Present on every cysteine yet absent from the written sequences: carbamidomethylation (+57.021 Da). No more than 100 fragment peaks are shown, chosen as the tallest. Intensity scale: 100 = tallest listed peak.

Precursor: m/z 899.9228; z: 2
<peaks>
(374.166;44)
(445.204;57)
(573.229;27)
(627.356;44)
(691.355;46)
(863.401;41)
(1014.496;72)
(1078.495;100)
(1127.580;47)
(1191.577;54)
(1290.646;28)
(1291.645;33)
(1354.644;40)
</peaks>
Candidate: ASTNAYINTGDGLGM(+15.99)AAR
Probability: 0.90
Modified residues: oxidation on M15
Calculated mass: 1797.8316 Da
Precursor error: -0.3 ppm
Share of listed intensity explained: 96%
Backbone bonds with an ion: 6 of 17
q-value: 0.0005
Observed mass: 1797.831 Da
Assigned peaks: 691.355 y7; 863.401 y9; 1078.495 y11; 1191.577 y12; 1354.644 y13; 374.166 b4; 445.204 b5; 627.356 y7-64; 1014.496 y11-64; 1127.580 y12-64; 1290.646 y13-64; 1291.645 y13-64 M+1

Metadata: Experimental condition: material: biological traces on historical clothing; extract: SDS-PAGE single band, trypsin digest. Digestion: trypsin. The experiment used Orbitrap Astral as its mass spectrometer.